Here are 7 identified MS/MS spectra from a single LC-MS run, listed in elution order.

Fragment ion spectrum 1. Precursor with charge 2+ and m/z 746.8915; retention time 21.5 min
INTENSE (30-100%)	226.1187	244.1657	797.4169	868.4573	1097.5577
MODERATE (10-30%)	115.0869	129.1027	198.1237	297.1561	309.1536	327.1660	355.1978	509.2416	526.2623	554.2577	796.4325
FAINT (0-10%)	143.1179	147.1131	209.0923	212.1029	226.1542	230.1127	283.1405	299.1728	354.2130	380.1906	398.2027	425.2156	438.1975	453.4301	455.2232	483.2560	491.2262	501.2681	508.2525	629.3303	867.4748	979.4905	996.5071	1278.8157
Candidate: VAPQTQAPAQQ[+0.9840]QPK (confidence 85%) or VAPQTQAPAQQQ[+0.9840]PK (confidence 10%)
Same sequence; the site is what is uncertain.
Chemical formula: C64H105N19O22
Precursor error: +0.2 ppm
Taxon: Homo sapiens
Peak assignments for the first candidate:
m/z 797.4169: y_7
m/z 226.1187: internal PQ
m/z 1097.5577: y_10
m/z 244.1657: y_2
m/z 868.4573: y_8
m/z 327.1660: internal PQT
m/z 554.2577: internal PAQQ[+0.9840]Q
m/z 309.1536: internal PQT-H2O
m/z 198.1237: internal PQ-CO
m/z 297.1561: internal APQ
m/z 355.1978: y_3-NH3
m/z 526.2623: internal PQTQA
m/z 129.1027: y_1-H2O
m/z 979.4905: y_9-NH3
m/z 996.5071: y_9
m/z 230.1127: internal QT
m/z 212.1029: internal QT-H2O
m/z 226.1542: y_2-H2O
m/z 147.1131: y_1
m/z 455.2232: internal PQTQ
m/z 143.1179: a_2
m/z 398.2027: internal APQT
m/z 354.2130: y_3-H2O
m/z 483.2560: y_4-H2O
m/z 501.2681: y_4
m/z 629.3303: y_5

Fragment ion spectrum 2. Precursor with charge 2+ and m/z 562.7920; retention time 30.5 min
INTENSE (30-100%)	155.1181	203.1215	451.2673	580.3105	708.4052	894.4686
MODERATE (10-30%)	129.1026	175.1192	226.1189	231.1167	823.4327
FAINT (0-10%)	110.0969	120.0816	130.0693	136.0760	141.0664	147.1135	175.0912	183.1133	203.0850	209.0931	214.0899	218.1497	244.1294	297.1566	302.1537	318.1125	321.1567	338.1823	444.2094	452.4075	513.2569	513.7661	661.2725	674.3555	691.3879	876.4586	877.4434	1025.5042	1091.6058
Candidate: VMADKELYR (confidence 99%)
Chemical formula: C49H81N13O15S
Precursor error: -0.1 ppm
Taxon: Homo sapiens
Peak assignments:
m/z 203.1215: a_2
m/z 708.4052: y_5
m/z 894.4686: y_7
m/z 580.3105: y_4
m/z 451.2673: y_3
m/z 823.4327: y_6
m/z 231.1167: b_2
m/z 175.1192: y_1
m/z 1025.5042: y_8
m/z 136.0760: imm. Y
m/z 338.1823: y_2
m/z 175.0912: internal MA-CO
m/z 244.1294: internal DK
m/z 318.1125: internal MAD
m/z 877.4434: y_7-NH3
m/z 203.0850: internal MA
m/z 513.2569: y_8^2+
m/z 321.1567: y_2-NH3
m/z 444.2094: internal ADKE
m/z 302.1537: b_3
m/z 876.4586: y_7-H2O

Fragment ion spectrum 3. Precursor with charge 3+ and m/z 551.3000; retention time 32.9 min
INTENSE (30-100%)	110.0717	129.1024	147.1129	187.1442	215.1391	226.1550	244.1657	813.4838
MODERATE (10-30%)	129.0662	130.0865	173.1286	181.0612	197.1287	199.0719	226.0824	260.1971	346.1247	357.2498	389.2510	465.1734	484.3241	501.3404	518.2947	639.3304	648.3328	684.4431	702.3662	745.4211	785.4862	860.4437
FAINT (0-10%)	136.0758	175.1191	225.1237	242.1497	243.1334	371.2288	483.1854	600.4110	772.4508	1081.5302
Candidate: IQ[+0.9840]IKLSEHTEDLPK (confidence 90%)
Chemical formula: C73H122N18O25
Precursor error: -2.8 ppm
Taxon: Homo sapiens
Peak assignments:
m/z 244.1657: y_2
m/z 129.1024: y_1-H2O
m/z 110.0717: imm. H
m/z 147.1129: y_1
m/z 226.1550: y_2-H2O
m/z 215.1391: a_2
m/z 357.2498: y_3
m/z 130.0865: y_1-NH3
m/z 648.3328: b_11^2+
m/z 702.3662: y_6
m/z 346.1247: internal TED
m/z 483.1854: internal HTED
m/z 371.2288: internal Q[+0.9840]IK
m/z 243.1334: b_2
m/z 225.1237: b_2-H2O

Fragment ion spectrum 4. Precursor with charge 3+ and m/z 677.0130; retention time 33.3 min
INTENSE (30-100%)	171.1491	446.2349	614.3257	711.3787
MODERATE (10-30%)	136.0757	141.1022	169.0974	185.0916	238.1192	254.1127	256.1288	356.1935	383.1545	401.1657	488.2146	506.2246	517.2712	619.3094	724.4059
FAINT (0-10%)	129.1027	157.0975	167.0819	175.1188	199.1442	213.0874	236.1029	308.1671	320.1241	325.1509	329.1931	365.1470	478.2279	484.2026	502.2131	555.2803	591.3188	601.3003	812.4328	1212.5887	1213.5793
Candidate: VVPASSYIPSSETPPAPSSR (confidence 90%)
Chemical formula: C89H141N23O31
Precursor error: +0.4 ppm
Taxon: Homo sapiens
Peak assignments:
m/z 711.3787: y_7
m/z 614.3257: y_6
m/z 446.2349: y_4
m/z 171.1491: a_2
m/z 356.1935: y_7^2+
m/z 169.0974: internal PA
m/z 619.3094: internal PASSYI
m/z 506.2246: internal PASSY
m/z 136.0757: imm. Y
m/z 256.1288: internal PAS
m/z 517.2712: y_5
m/z 141.1022: internal PA-CO
m/z 401.1657: internal PSSE
m/z 185.0916: internal PS
m/z 238.1192: internal PAS-H2O
m/z 199.1442: b_2
m/z 812.4328: y_8
m/z 167.0819: internal PS-H2O
m/z 157.0975: internal PS-CO
m/z 502.2131: internal PSSET
m/z 175.1188: y_1
m/z 1212.5887: y_12

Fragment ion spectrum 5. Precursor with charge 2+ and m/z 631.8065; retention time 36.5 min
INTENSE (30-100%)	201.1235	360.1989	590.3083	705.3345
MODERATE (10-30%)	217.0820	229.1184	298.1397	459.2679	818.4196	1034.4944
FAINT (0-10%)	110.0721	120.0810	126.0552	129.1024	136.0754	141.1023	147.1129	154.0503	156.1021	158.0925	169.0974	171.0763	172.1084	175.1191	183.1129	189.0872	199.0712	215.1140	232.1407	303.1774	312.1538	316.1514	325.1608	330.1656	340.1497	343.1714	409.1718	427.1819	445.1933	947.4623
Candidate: DISELDMVGAGR (confidence 99%)
Chemical formula: C51H87N15O20S
Precursor error: +0.9 ppm
Taxon: Homo sapiens
Peak assignments:
m/z 201.1235: a_2
m/z 360.1989: y_4
m/z 705.3345: y_7
m/z 590.3083: y_6
m/z 229.1184: b_2
m/z 818.4196: y_8
m/z 217.0820: internal SE
m/z 459.2679: y_5
m/z 1034.4944: y_10
m/z 298.1397: b_3-H2O
m/z 427.1819: b_4-H2O
m/z 189.0872: internal SE-CO
m/z 232.1407: y_2
m/z 175.1191: y_1
m/z 445.1933: b_4
m/z 199.0712: internal SE-H2O
m/z 330.1656: internal ISE
m/z 303.1774: y_3
m/z 316.1514: b_3
m/z 215.1140: y_2-NH3
m/z 158.0925: y_1-NH3
m/z 343.1714: y_4-NH3
m/z 947.4623: y_9
m/z 312.1538: internal ISE-H2O

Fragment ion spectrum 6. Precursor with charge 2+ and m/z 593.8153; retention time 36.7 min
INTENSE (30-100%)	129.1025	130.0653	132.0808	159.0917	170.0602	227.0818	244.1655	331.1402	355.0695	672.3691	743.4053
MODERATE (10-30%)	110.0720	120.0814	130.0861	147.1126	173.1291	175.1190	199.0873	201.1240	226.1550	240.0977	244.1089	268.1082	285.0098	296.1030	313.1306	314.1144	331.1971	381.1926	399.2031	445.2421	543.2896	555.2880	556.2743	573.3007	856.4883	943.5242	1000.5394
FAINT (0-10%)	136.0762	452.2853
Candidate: WGSLAVQNSPK (confidence 99%)
Chemical formula: C53H83N15O16
Precursor error: +1.5 ppm
Taxon: Homo sapiens
Peak assignments:
m/z 159.0917: imm. W
m/z 743.4053: y_7
m/z 129.1025: y_1-H2O
m/z 672.3691: y_6
m/z 244.1655: y_2
m/z 331.1402: b_3
m/z 573.3007: y_5
m/z 244.1089: b_2
m/z 331.1971: y_3
m/z 147.1126: y_1
m/z 556.2743: y_5-NH3
m/z 173.1291: internal SL-CO
m/z 130.0861: y_1-NH3
m/z 313.1306: b_3-H2O
m/z 445.2421: y_4
m/z 1000.5394: y_10
m/z 856.4883: y_8
m/z 943.5242: y_9
m/z 226.1550: y_2-H2O
m/z 555.2880: y_5-H2O
m/z 201.1240: internal SL

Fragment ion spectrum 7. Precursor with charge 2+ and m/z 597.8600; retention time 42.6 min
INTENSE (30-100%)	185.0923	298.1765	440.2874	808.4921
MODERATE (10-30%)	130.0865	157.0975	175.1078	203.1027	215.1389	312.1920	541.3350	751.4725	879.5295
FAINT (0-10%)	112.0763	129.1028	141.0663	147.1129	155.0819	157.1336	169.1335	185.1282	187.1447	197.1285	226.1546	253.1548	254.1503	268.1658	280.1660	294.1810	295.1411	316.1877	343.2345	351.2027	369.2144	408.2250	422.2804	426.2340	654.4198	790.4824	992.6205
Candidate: TTLAGPLTPPVK (confidence 99%)
Chemical formula: C55H95N13O16
Precursor error: +2.9 ppm
Taxon: Homo sapiens
Peak assignments:
m/z 440.2874: y_4
m/z 298.1765: b_3-H2O
m/z 185.0923: b_2-H2O
m/z 808.4921: y_8
m/z 751.4725: y_7
m/z 130.0865: y_1-NH3
m/z 879.5295: y_9
m/z 203.1027: b_2
m/z 312.1920: internal PLT
m/z 175.1078: a_2
m/z 541.3350: y_5
m/z 215.1389: internal TL
m/z 294.1810: internal PPV
m/z 343.2345: y_3
m/z 992.6205: y_10
m/z 316.1877: b_3
m/z 157.1336: internal LA-CO
m/z 197.1285: internal PV
m/z 187.1447: internal TL-CO
m/z 185.1282: internal LA
m/z 169.1335: internal PV-CO
m/z 147.1129: y_1
m/z 654.4198: y_6
m/z 426.2340: b_5-H2O
m/z 129.1028: y_1-H2O
m/z 790.4824: y_8-H2O
m/z 369.2144: b_4-H2O
m/z 155.0819: internal GP
m/z 268.1658: internal GPL

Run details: Derived from Homo sapiens. Tandem mass spectra were obtained by HCD.